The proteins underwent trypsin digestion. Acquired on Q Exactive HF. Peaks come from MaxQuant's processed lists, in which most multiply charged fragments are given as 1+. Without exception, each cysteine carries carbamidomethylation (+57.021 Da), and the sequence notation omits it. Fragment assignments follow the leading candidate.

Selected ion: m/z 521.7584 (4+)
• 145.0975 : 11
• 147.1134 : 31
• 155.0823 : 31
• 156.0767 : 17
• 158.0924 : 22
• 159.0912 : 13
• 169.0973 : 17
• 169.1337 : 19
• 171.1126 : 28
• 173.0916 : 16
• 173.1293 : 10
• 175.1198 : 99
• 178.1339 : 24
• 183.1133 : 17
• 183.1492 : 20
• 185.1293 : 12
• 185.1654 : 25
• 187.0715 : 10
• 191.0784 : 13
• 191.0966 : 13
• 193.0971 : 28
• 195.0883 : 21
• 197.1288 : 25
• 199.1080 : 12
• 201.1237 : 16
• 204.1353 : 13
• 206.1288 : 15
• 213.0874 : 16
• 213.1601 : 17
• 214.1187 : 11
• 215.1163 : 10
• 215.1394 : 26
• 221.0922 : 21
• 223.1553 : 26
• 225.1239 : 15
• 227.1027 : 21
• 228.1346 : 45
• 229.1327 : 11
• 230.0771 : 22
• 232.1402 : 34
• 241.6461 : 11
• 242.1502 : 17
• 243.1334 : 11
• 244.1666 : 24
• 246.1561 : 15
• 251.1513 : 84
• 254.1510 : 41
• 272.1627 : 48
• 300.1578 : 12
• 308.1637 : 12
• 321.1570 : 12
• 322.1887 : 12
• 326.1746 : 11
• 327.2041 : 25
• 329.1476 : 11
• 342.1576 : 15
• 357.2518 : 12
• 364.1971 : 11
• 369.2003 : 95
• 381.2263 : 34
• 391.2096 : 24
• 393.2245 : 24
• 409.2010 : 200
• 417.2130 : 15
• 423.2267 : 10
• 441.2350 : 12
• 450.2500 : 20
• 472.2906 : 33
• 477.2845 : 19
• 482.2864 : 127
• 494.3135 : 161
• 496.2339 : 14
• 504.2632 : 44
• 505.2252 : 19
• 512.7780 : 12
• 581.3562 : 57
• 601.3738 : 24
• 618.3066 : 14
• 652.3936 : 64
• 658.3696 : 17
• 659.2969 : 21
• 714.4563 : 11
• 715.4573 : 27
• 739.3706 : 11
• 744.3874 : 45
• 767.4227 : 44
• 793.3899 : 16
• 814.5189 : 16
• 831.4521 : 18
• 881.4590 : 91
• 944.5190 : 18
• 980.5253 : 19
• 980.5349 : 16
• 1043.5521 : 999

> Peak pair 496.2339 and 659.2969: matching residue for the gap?
Observed 163.0630, residue mass 163.0633, matched to tyrosine (Y).

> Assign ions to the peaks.
175.1198 is y1 +R, 232.1402 is y2 +G, 369.2003 is y3 +H, 482.2864 is y4 +L, 241.6461 is y4^2, 581.3562 is y5 +V, 652.3936 is y6 +A, 767.4227 is y7 +D, 881.4590 is y8 +N, 441.2350 is y8^2, 980.5253 is y9 +V, 155.0823 is b2 +GP, 496.2339 is b5 +FGH, 659.2969 is b6 +Y, 618.3066 is b17^3, 158.0924 is y1-NH3, 215.1163 is y2-NH3, 254.1510 is TAV-H2O internal, 272.1627 is TAV internal, 329.1476 is VND internal, 342.1576 is FGH internal, 505.2252 is FGHY internal

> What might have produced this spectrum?
GPFGHYICTAVNDAVLHGR
ID confidence: very high, 99%

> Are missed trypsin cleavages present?
None were missed.

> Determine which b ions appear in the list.
b2, b5, b6 and b17.

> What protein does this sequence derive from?
Methionine aminopeptidase (map1, A0ABY3YWT7), residues 67 to 85.